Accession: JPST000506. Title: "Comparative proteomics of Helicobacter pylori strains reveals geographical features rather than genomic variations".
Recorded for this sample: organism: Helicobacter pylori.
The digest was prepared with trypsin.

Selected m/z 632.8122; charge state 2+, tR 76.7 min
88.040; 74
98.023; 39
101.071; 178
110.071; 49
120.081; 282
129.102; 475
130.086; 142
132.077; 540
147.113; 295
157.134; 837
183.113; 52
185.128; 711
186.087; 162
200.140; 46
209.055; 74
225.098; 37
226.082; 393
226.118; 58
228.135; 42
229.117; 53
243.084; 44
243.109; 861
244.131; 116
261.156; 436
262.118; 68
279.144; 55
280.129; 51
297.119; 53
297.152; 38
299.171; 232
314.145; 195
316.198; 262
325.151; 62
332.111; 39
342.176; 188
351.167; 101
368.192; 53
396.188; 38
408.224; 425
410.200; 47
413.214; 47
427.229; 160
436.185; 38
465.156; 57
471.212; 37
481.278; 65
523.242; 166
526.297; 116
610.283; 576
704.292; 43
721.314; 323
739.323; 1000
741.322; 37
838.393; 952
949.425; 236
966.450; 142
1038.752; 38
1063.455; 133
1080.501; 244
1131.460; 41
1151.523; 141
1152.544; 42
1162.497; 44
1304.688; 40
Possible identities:
1) LANQVESDFNK, near certain, 99%
Modifications: none; Monoisotopic mass: 1263.6095 Da; Precursor error: +0.3 ppm; Intensity explained: 78%; Bond coverage: 9 of 10; Precursor neutral mass: 1263.610 Da; Residues whose order the peaks leave open: S7-D8
Fragment matches:
147.113	y(1)+
261.156	y(2)+
408.224	y(3)+
610.283	y(5)+
739.323	y(6)+
838.393	y(7)+
966.450	y(8)+
1080.501	y(9)+
1151.523	y(10)+
185.128	b(2)+
299.171	b(3)+
427.229	b(4)+
526.297	b(5)+
129.102	y(1)-H2O+
130.086	y(1)-NH3+
244.131	y(2)-NH3+
721.314	y(6)-H2O+
949.425	y(8)-NH3+
410.200	b(4)-NH3+
157.134	a(2)+
186.087	internal AN
200.140	internal QV-CO
228.135	internal QV
229.117	internal VE
243.109	internal NQ
262.118	internal FN
314.145	internal ANQ
332.111	internal ESD
342.176	internal NQV
413.214	internal ANQV
88.040	D immonium
101.071	Q immonium
120.081	F immonium